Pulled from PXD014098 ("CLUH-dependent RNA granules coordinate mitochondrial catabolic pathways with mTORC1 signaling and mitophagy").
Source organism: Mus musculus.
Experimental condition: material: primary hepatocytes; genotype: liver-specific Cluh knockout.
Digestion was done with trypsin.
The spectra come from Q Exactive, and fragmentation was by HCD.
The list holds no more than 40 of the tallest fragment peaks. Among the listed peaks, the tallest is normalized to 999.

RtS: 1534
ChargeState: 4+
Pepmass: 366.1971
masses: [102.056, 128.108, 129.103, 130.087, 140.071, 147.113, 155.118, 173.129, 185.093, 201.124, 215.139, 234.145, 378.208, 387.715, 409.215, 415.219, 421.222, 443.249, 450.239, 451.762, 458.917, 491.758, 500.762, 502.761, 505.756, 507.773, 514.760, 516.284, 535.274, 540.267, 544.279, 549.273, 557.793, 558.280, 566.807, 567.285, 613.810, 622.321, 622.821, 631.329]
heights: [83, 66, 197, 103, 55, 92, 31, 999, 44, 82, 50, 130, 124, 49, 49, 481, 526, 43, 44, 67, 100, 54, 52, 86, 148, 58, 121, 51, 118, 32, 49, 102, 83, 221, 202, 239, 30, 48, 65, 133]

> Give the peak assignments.
147.113 y1 +K, 234.145 y2 +S, 451.762 y7²⁺, 516.284 y8²⁺ +E, 566.807 y9²⁺ +T, 378.208 y9³⁺, 631.329 y10²⁺ +E, 421.222 y10³⁺, 458.917 y11³⁺ +L, 201.124 b2 +SL, 129.103 y1-H2O, 130.087 y1-NH3, 443.249 y7-NH3²⁺, 507.773 y8-NH3²⁺, 622.321 y10-H2O²⁺, 622.821 y10-NH3²⁺, 173.129 a2, 102.056 E immonium

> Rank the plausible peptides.
SLETENRRLESK
Probability correct: 99%

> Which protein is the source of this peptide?
Keratin, type I cytoskeletal 18 (Krt18, P05784), residues 92 to 103.

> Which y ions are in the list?
y1, y2, y7, y8, y9, y10 and y11.

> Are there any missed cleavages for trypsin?
2, C-terminal to R7 and R8.